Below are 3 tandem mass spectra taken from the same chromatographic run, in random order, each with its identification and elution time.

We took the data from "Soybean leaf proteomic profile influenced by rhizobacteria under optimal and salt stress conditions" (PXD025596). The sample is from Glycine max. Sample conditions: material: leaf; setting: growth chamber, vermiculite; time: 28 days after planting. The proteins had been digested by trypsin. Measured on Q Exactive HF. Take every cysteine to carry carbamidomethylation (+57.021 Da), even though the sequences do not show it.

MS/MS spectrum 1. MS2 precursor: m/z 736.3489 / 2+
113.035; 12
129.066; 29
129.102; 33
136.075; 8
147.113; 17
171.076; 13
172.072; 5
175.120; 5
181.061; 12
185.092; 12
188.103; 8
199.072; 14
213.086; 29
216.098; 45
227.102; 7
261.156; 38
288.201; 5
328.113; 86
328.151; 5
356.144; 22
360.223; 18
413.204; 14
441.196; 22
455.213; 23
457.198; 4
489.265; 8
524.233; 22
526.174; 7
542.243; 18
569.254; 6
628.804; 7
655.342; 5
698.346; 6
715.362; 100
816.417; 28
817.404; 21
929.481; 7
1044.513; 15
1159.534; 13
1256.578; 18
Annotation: 147.113 -> y1+, 261.156 -> y2+, 360.223 -> y3+, 489.265 -> y4+, 715.362 -> y6+, 816.417 -> y7+, 929.481 -> y8+, 1044.513 -> y9+, 1159.534 -> y10+, 628.804 -> y11++, 216.098 -> b2+, 129.102 -> y1-H2O+, 698.346 -> y6-NH3+, 199.072 -> b2-NH3+, 526.174 -> b5-NH3+, 188.103 -> a2+, 185.092 -> int PD-CO, 213.086 -> int PD, 227.102 -> int PE, 328.113 -> int PDD, 328.151 -> int TPE, 356.144 -> int PEE, 441.196 -> int PDDL, 455.213 -> int PEEV, 542.243 -> int PDDLT, 569.254 -> int PEEVN
Hits:
* TNPDDLTPEEVNK (99%)
RT: 60.1 min

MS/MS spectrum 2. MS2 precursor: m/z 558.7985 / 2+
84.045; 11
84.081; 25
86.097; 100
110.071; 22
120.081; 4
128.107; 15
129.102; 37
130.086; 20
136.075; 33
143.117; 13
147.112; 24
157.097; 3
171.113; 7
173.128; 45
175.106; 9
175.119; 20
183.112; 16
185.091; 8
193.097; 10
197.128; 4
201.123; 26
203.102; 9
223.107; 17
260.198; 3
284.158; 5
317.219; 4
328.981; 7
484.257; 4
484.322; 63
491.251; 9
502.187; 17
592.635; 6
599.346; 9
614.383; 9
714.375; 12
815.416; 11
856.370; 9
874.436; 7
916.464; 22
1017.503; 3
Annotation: 175.119 -> y1+, 484.322 -> y4+, 599.346 -> y5+, 714.375 -> y6+, 815.416 -> y7+, 916.464 -> y8+, 1017.503 -> y9+, 201.123 -> b2+, 183.112 -> b2-H2O+, 284.158 -> b3-H2O+, 173.128 -> a2+, 175.106 -> int TT-CO, 185.091 -> int TT-H2O, 197.128 -> int PV, 203.102 -> int TT, 86.097 -> L/I immonium
Hits:
* VTTTDDPVIR (99%)
RT: 54.2 min

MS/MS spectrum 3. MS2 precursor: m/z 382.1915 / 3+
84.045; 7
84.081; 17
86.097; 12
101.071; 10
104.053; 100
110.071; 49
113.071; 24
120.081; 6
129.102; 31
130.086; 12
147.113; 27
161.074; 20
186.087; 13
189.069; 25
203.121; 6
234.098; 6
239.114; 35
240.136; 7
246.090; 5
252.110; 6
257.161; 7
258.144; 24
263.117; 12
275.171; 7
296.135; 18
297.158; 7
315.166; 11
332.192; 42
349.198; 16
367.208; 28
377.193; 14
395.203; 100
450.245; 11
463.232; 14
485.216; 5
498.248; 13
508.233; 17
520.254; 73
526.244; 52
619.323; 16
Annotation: 147.113 -> y1+, 275.171 -> y2+, 332.192 -> y3+, 463.232 -> y4+, 520.254 -> y5+, 619.323 -> y6+, 239.114 -> b2+, 296.135 -> b3+, 395.203 -> b4+, 526.244 -> b5+, 129.102 -> y1-H2O+, 130.086 -> y1-NH3+, 257.161 -> y2-H2O+, 258.144 -> y2-NH3+, 315.166 -> y3-NH3+, 377.193 -> b4-H2O+, 508.233 -> b5-H2O+, 367.208 -> a4+, 498.248 -> a5+, 161.074 -> int GM-CO, 186.087 -> int GQ, 189.069 -> int GM, 246.090 -> int GMG, 84.045 -> Q-NH3 immonium, 84.081 -> K-NH3 immonium, 101.071 -> Q immonium, 104.053 -> M immonium, 110.071 -> H immonium
Hits:
* HTGVMVGMGQK (99%)
RT: 49.5 min